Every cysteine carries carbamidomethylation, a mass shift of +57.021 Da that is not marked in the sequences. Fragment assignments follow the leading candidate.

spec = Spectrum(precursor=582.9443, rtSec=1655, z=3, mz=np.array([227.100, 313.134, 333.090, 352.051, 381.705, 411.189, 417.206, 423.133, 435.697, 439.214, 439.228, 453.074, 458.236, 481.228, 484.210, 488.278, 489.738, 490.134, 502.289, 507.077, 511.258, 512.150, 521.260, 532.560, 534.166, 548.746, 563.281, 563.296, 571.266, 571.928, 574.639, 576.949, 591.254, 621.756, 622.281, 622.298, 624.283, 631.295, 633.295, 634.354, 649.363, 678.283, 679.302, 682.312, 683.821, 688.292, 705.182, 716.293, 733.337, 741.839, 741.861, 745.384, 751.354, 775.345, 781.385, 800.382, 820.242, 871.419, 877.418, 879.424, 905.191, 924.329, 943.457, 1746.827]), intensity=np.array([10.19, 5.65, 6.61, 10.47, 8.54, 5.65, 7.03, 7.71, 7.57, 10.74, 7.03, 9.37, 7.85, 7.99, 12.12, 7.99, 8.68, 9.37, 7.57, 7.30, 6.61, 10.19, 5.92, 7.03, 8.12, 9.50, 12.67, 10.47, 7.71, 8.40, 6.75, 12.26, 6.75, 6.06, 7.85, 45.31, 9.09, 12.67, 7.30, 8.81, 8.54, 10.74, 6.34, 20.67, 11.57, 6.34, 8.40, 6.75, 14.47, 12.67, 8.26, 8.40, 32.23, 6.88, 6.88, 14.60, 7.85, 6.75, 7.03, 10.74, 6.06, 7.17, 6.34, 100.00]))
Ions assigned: 751.354: y(6)-18, 682.312: y(11)^2+, 800.382: y(13)^2+, 563.281: b(9)^2+, 741.839: y(12)-18^2+, 576.949: precursor-18^3+, 484.210: y(8)-18^2+, 439.214: b(7)^2+, 678.283: b(11)-17^2+, 634.354: b(5), 489.738: b(8)^2+, 381.705: b(6)^2+, 745.384: b(6)-17, 481.228: b(8)-17^2+, 622.281: y(5), 435.697: y(7)^2+, 877.418: b(7), 521.260: b(4)
Candidates:
1. FVHHLQDTFSCLDK - 99%
Error: -4.8 ppm | Protein match: Delta 3,5-delta2,4-dienoyl-CoA isomerase (CCNA_00358, A0A0H3C541) | Residues: 100-113 | Measured neutral mass: 1745.811 Da | Order not shown by the fragments: V2-H3, S10-K14

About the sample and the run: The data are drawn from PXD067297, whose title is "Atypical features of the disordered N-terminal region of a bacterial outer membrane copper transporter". The material is from Caulobacter vibrioides NA1000. The peptides come from proteins digested with trypsin. The experiment used timsTOF Pro as its mass spectrometer.